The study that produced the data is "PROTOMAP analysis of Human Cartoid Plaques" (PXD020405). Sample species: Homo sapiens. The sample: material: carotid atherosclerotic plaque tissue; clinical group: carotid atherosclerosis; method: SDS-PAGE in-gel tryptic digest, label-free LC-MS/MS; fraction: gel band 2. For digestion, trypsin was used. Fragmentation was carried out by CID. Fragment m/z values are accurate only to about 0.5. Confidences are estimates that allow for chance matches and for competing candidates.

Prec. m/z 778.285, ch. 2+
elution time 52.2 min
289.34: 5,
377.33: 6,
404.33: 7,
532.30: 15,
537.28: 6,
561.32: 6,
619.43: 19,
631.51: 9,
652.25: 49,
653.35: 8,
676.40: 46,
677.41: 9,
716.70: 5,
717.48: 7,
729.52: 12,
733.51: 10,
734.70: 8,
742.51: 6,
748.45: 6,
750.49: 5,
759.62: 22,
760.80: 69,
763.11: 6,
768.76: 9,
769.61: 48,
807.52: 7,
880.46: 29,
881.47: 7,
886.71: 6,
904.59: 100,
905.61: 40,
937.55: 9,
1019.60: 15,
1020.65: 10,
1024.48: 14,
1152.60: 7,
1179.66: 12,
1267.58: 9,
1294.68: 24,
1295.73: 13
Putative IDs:
#1 SC[Propionamide]DC[Carbamidomethyl]DPMGSQDGGR: 0.90
Molecular formula: C56H90N20O26S3; Theoretical neutral mass: 1554.5497 Da; Intensity explained: 73%; Backbone bonds with an ion: 10 of 13; Source protein: Laminin subunit beta-2 (LAMB2, P55268); Protein positions: 409-422; Taxon: Homo sapiens; Precursor neutral mass: 1554.555 Da; Order not fixed by the main ion series: S1-C2, G12-R14
Fragment matches:
289.34: 5 [y3],
377.33: 6 [b3],
404.33: 7 [y4],
532.30: 15 [y5],
537.28: 6 [b4],
561.32: 6 [?],
619.43: 19 [y6],
631.51: 9 [?],
652.25: 49 [b5],
653.35: 8 [b5 M+1],
676.40: 46 [y7],
677.41: 9 [y7 M+1],
716.70: 5 [?],
717.48: 7 [?],
729.52: 12 [?],
733.51: 10 [?],
734.70: 8 [?],
742.51: 6 [?],
748.45: 6 [?],
750.49: 5 [?],
759.62: 22 [?],
760.80: 69 [?],
763.11: 6 [?],
768.76: 9 [?],
769.61: 48 [parent-H2O 2+],
807.52: 7 [y8],
880.46: 29 [b7],
881.47: 7 [b7 M+1],
886.71: 6 [?],
904.59: 100 [y9],
905.61: 40 [y9 M+1],
937.55: 9 [b8],
1019.60: 15 [y10],
1020.65: 10 [y10 M+1],
1024.48: 14 [b9],
1152.60: 7 [b10],
1179.66: 12 [y11],
1267.58: 9 [b11],
1294.68: 24 [y12],
1295.73: 13 [y12 M+1]